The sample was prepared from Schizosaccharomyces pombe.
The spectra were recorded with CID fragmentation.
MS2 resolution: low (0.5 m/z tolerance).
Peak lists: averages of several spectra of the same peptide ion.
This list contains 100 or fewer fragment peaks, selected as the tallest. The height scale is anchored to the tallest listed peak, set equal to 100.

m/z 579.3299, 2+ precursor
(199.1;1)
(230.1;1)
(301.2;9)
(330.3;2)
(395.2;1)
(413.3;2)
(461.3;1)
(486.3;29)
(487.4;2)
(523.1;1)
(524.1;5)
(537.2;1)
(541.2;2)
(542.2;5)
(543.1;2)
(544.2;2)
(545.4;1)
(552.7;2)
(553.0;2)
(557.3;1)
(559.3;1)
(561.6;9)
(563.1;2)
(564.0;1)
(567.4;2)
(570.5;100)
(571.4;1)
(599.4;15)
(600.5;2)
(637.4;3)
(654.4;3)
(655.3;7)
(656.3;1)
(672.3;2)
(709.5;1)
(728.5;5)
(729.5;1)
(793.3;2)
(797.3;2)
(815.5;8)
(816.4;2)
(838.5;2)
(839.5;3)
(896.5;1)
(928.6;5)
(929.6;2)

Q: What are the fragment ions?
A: 486.3 (y4), 599.4 (y5 +L), 728.5 (y6 +E), 815.5 (y7 +S), 928.6 (y8 +L), 413.3 (b4-NH3), 541.2 (b5-H2O), 542.2 (b5-NH3), 654.4 (b6-H2O), 655.3 (b6-NH3), 570.5 (prec-H2O^2+), 487.4 (y4 M+1), 543.1 (b5-NH3 M+1), 600.5 (y5 M+1), 656.3 (b6-NH3 M+1), 729.5 (y6 M+1), 816.4 (y7 M+1), 929.6 (y8 M+1)

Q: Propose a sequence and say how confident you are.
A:
* QTLSELPLTR [secure]

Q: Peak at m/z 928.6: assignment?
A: m/z 928.6 is assigned as y8, that is, the last 8 residues (LSELPLTR), charge 1+.

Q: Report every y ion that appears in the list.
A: y4, y5, y6, y7 and y8.

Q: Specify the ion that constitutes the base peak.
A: m/z 570.5 is labelled prec-H2O^2+, which refers to the whole peptide after loss of water.

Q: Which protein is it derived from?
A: UDP-glucose:glycoprotein glucosyltransferase (gpt1, Q09140), residues 932 to 941.